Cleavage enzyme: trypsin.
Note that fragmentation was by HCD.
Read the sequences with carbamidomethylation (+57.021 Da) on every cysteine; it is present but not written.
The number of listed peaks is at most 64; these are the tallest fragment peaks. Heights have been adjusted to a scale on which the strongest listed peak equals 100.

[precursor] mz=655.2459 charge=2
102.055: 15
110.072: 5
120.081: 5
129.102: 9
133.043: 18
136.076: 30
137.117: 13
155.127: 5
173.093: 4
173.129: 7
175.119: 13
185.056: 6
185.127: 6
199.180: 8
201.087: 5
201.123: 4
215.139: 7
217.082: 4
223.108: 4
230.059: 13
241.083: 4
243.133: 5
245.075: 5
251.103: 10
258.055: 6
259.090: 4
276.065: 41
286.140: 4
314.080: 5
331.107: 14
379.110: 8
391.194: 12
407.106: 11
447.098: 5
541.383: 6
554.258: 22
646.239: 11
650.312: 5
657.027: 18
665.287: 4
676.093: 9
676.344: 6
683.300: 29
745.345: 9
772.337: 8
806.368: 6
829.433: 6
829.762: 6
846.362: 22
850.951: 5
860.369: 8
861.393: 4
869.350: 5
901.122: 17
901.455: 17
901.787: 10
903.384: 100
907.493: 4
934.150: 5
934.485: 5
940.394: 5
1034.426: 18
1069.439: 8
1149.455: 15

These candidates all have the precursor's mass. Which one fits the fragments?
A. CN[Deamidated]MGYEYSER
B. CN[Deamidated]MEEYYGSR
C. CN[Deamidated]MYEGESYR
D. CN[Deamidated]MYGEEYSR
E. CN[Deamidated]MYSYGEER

Option: A; peptide: CN[Deamidated]MGYEYSER.

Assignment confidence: 99%
Explained peaks:
903.384	y_7
276.065	b_2
136.076	imm(Y)
683.300	y_5
846.362	y_6
554.258	y_4
1034.426	y_8
133.043	a_1
102.055	imm(E)
1149.455	y_9
175.119	y_1
391.194	y_3
407.106	b_3
646.239	prec-H2O²⁺
251.103	int. YS
379.110	a_3
258.055	b_2-H2O
447.098	b_4-NH3
665.287	y_5-H2O
223.108	int. YS-CO
217.082	int. SE